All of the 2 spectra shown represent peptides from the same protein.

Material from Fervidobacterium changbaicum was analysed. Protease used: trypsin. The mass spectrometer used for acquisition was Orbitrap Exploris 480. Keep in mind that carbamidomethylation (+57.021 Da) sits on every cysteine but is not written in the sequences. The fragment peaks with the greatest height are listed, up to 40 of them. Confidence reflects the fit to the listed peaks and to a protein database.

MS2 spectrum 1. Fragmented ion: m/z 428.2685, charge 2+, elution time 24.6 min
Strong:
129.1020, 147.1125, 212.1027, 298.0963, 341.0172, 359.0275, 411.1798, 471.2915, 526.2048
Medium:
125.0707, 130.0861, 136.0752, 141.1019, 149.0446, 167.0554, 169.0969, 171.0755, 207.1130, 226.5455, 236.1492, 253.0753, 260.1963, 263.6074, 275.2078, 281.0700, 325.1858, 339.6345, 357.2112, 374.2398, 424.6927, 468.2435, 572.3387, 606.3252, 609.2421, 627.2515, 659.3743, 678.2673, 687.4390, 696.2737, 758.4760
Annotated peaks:
147.1125,y(1)+ +K
275.2078,y(2)+ +K
687.4390,y(6)+
758.4760,y(7)+ +A
169.0969,b(2)+ +PA
468.2435,b(5)+ +VEA
129.1020,y(1)-H2O+
130.0861,y(1)-NH3+
141.1019,a(2)+
Assignment: PAVEAIKK (99%)

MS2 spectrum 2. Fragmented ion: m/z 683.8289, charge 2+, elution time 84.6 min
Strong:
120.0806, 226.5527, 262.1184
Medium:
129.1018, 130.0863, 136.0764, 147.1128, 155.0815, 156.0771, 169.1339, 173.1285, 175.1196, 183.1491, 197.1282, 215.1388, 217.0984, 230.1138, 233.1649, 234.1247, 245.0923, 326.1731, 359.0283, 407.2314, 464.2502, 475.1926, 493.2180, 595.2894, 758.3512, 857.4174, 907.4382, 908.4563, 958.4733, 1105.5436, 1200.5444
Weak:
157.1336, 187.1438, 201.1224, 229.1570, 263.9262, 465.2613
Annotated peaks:
147.1128,y(1)+ +K
407.2314,y(3)+ +PY
464.2502,y(4)+ +G
595.2894,y(5)+ +M
758.3512,y(6)+ +Y
857.4174,y(7)+ +V
958.4733,y(8)+ +T
1105.5436,y(9)+ +F
262.1184,b(2)+ +FN
129.1018,y(1)-H2O+
130.0863,y(1)-NH3+
245.0923,b(2)-NH3+
493.2180,b(4)-NH3+
234.1247,a(2)+
155.0815,int GP
173.1285,int TV-CO
201.1224,int TV
120.0806,immonium F
136.0764,immonium Y
Assignment: FNFTVYMGPYK (99%)

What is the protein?
Membrane protein insertase YidC (yidC, A0ABX5QRQ3).

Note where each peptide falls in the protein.
FNFTVYMGPYK (190-200), PAVEAIKK (284-291).

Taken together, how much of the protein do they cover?
4% of the protein: 19 of 448 residues.